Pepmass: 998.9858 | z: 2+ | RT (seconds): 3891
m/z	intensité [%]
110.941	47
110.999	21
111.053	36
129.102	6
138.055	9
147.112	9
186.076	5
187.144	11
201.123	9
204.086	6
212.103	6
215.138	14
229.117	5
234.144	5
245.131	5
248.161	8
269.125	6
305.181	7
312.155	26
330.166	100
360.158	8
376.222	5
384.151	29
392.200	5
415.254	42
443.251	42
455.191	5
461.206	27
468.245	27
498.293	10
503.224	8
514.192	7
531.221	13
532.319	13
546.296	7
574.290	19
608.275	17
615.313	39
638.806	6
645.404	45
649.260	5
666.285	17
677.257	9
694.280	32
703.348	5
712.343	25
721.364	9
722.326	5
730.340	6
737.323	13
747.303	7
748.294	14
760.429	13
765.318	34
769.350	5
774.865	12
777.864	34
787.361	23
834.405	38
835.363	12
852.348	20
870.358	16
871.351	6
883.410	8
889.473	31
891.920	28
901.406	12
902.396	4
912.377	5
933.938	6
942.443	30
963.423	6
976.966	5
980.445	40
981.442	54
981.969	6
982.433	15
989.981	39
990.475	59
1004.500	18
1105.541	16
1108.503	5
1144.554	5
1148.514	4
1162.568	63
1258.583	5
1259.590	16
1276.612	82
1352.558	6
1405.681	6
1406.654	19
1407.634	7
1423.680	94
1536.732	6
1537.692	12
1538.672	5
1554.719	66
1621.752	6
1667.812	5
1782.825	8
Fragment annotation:
* 147.112 = y1
* 248.161 = y2
* 376.222 = y3
* 532.319 = y4
* 645.404 = y5
* 760.429 = y6
* 889.473 = y7
* 1004.500 = y8
* 1105.541 = y9
* 1162.568 = y10
* 1276.612 = y11
* 638.806 = y11++
* 1423.680 = y12
* 712.343 = y12++
* 1554.719 = y13
* 777.864 = y13++
* 1667.812 = y14
* 834.405 = y14++
* 1782.825 = y15
* 891.920 = y15++
* 942.443 = y16++
* 215.138 = b2
* 330.166 = b3
* 443.251 = b4
* 574.290 = b5
* 721.364 = b6
* 1108.503 = b10
* 1352.558 = b12
* 1621.752 = b14
* 129.102 = y1-H2O
* 1144.554 = y10-H2O
* 1259.590 = y11-NH3
* 1405.681 = y12-H2O
* 1406.654 = y12-NH3
* 1537.692 = y13-NH3
* 769.350 = y13-NH3++
* 883.410 = y15-NH3++
* 933.938 = y16-NH3++
* 312.155 = b3-H2O
* 703.348 = b6-H2O
* 187.144 = a2
* 415.254 = a4
* 546.296 = a5
* 989.981 = prec-H2O++
* 990.475 = prec-NH3++
* 201.123 = int. DI-CO
* 229.117 = int. DI
* 245.131 = int. IM
* 360.158 = int. DIM
* 392.200 = int. IMF
* 461.206 = int. TDIM
Top hit: ITDIMFNGTDEDLRQTK (0.99)
PTMs: none
Mass error: -0.1 ppm
Share of listed intensity explained: 62%
Observed mass: 1995.957 Da

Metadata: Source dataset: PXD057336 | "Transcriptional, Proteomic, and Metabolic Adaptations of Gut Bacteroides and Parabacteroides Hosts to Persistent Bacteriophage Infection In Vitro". Proteins were subjected to digestion with trypsin. Run on Orbitrap Exploris 480, fragmented with HCD.